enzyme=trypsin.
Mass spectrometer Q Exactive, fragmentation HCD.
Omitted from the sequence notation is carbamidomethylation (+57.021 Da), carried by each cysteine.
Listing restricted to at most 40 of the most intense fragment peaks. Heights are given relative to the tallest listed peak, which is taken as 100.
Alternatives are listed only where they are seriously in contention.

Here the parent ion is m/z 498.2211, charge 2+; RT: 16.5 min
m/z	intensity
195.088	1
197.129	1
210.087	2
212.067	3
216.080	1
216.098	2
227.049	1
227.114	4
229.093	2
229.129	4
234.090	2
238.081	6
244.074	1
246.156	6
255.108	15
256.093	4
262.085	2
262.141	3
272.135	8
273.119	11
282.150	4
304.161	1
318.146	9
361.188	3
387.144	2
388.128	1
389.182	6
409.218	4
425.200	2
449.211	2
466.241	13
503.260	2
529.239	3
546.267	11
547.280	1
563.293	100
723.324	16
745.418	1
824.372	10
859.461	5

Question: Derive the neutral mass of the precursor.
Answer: Subtract 1.00728 from the m/z and multiply the result by 2: 994.428 Da.

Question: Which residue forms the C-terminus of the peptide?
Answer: R = arginine.

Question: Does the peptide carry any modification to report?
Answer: No reportable modification.

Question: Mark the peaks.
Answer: 246.16 -> y2 +AR; 409.22 -> y3 +Y; 466.24 -> y4 +G; 563.29 -> y5 +P; 282.15 -> y5++; 723.32 -> y6 +C; 824.37 -> y7 +T; 273.12 -> b3 +GNT; 229.13 -> y2-NH3; 449.21 -> y4-NH3; 546.27 -> y5-NH3; 255.11 -> b3-H2O; 256.09 -> b3-NH3; 216.10 -> NT internal; 234.09 -> TC-CO internal; 244.07 -> TC-H2O internal; 262.09 -> TC internal; 318.15 -> PGY internal; 389.18 -> PGYA internal

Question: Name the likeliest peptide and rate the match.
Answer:
  GNTCPGYAR 99%

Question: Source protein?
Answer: Heat shock protein-like protein (LMXM_31_1940, E9B2X2), residues 205 to 213.

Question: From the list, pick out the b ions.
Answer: b3.

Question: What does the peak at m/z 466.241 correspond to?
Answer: The ion at m/z 466.241 is y4, corresponding to the last 4 residues (GYAR), charge 1+.